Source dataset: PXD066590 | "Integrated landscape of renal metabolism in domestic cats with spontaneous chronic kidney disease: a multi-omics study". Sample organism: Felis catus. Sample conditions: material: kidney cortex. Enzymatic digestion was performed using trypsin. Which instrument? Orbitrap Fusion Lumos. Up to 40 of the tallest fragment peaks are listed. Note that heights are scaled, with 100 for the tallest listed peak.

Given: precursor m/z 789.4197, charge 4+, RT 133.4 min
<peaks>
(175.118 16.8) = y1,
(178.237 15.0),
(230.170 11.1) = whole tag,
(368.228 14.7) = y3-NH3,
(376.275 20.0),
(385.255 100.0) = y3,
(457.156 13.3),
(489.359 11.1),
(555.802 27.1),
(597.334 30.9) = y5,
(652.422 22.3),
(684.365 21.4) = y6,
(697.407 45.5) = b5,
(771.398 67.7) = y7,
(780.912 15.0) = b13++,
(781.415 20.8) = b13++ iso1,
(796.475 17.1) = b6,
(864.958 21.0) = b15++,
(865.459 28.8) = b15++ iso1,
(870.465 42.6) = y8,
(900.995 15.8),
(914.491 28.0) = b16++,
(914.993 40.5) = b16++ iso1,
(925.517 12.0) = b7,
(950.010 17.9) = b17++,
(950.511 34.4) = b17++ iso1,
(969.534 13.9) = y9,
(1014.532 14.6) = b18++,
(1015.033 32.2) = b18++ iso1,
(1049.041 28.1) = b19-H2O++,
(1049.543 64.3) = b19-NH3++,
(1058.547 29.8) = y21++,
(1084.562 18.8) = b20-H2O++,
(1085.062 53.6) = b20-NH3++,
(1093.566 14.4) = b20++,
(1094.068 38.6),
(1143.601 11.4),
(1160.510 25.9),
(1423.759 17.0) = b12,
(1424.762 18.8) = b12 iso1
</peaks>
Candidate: (tmt)-IGPAEVENALAEHPAVAESAVVSSPDPIR, confident
PTMs: a TMT 6/10/11-plex tag on the N-terminus
Calculated mass: 3153.6509 Da
Precursor error: -0.4 ppm
Intensity explained: 82%
Backbone bonds with an ion: 17 of 28
Source protein: medium-chain acyl-CoA ligase (ACSM1, A0ABI7Z394)
Position in protein: 479-507
Taxon: Felis catus
Observed mass: 3153.650 Da
Order taken from the database: I1-E5, A9-E12, P14-A15, S19-A20, P25-D26, P27-I28